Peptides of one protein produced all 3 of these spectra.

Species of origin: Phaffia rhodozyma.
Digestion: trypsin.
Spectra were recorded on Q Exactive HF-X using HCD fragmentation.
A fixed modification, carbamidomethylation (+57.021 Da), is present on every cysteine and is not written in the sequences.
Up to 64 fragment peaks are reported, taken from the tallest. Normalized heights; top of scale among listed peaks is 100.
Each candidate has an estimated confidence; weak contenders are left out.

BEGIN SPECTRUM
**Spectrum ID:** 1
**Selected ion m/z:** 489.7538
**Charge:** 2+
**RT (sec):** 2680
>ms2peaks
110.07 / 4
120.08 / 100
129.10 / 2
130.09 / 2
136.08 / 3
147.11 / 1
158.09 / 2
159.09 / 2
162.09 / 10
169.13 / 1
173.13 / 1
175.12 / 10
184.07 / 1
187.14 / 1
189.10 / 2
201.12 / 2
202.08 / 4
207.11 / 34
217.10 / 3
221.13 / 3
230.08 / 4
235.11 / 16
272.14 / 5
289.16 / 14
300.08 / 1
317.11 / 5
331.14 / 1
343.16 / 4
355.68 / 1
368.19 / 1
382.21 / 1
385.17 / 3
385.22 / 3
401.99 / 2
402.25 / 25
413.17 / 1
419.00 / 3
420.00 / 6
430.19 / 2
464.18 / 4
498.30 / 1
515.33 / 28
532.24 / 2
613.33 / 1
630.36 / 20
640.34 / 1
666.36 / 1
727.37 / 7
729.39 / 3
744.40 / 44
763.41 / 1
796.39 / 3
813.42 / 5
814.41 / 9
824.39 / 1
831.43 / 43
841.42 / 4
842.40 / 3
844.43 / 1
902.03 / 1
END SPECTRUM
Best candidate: FSNDLINR (prob. 99%)
Peak annotations: 120.08 imm. F, 158.09 y1-NH3, 175.12 y1, 184.07 internal SN-H2O, 202.08 internal SN, 207.11 a2, 217.10 b2-H2O, 230.08 internal ND, 235.11 b2, 272.14 y2-NH3, 289.16 y2, 317.11 internal SND, 331.14 b3-H2O, 343.16 internal NDL, 385.22 y3-NH3, 402.25 y3, 430.19 internal SNDL, 464.18 b4, 498.30 y4-NH3, 515.33 y4, 613.33 y5-NH3, 630.36 y5, 727.37 y6-NH3, 744.40 y6, 813.42 y7-H2O, 814.41 y7-NH3, 831.43 y7

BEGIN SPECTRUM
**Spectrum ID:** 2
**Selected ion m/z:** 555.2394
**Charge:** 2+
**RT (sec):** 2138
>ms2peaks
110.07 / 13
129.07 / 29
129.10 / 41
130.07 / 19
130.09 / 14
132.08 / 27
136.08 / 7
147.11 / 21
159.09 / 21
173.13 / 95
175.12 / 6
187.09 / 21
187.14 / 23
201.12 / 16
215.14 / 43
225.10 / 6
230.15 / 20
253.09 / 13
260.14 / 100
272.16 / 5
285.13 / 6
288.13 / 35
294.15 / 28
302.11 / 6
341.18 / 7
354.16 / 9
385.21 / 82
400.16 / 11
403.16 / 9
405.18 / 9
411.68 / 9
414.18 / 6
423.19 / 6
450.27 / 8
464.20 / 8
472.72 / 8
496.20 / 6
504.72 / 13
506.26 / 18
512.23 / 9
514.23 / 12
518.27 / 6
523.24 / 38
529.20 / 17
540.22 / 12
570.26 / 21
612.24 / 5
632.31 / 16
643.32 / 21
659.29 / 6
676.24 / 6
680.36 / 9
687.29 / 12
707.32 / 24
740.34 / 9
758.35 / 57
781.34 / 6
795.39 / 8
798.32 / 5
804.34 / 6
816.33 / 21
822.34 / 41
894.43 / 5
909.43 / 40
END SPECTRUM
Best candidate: TWDHFEM[Oxidation]K (prob. 99%)
Peak annotations: 110.07 imm. H, 129.10 y1-H2O, 130.09 y1-NH3, 147.11 y1, 159.09 imm. W, 230.15 y2-CH4SO, 260.14 a2, 288.13 b2, 294.15 y2, 354.16 y5++, 400.16 internal DHF, 403.16 b3, 405.18 y3-H2O, 411.68 y6++, 414.18 internal HFE, 423.19 y3, 472.72 y7-CH4SO++, 496.20 y7-NH3++, 504.72 y7++, 506.26 y4-CH4SO, 512.23 a4, 523.24 p-CH4SO++, 529.20 internal DHFE, 540.22 b4, 570.26 y4, 643.32 y5-CH4SO, 659.29 a5, 687.29 b5, 707.32 y5, 758.35 y6-CH4SO, 798.32 b6-H2O, 804.34 y6-H2O, 816.33 b6, 822.34 y6

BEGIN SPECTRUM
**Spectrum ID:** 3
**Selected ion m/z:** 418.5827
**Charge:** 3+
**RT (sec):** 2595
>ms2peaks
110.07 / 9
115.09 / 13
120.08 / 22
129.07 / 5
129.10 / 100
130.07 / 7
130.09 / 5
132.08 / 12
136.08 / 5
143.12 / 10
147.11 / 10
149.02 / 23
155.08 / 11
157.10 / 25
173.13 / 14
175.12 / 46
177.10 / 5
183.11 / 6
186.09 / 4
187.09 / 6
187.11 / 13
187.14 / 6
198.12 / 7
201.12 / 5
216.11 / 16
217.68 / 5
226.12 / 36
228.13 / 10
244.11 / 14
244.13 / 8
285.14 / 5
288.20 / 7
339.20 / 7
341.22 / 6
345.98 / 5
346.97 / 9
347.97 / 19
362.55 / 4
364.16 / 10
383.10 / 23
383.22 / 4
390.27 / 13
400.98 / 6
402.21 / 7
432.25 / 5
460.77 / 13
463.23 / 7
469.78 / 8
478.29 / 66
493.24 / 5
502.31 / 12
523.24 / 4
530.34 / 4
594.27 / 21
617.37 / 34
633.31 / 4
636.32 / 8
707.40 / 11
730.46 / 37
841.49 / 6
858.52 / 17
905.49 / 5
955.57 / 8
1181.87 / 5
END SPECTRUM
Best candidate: GVAAPQLSK[GG]IR (prob. 99%)
Peak annotations: 129.10 a2, 157.10 b2, 173.13 internal LS-CO, 175.12 y1, 183.11 internal LS-H2O, 198.12 internal PQ-CO, 201.12 internal LS, 226.12 internal PQ, 228.13 b3, 288.20 y2, 339.20 internal PQL, 469.78 y7-NH3++, 478.29 y7++, 530.34 y3, 617.37 y4, 730.46 y5, 841.49 y6-NH3, 858.52 y6, 955.57 y7

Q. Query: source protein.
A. 40s ribosomal protein s20 (A0A0F7SJL9).

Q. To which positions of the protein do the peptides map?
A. GVAAPQLSKIR (10-20), FSNDLINR (34-41), TWDHFEMK (75-82).

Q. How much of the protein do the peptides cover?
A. 27 of the 118 residues, or 23%.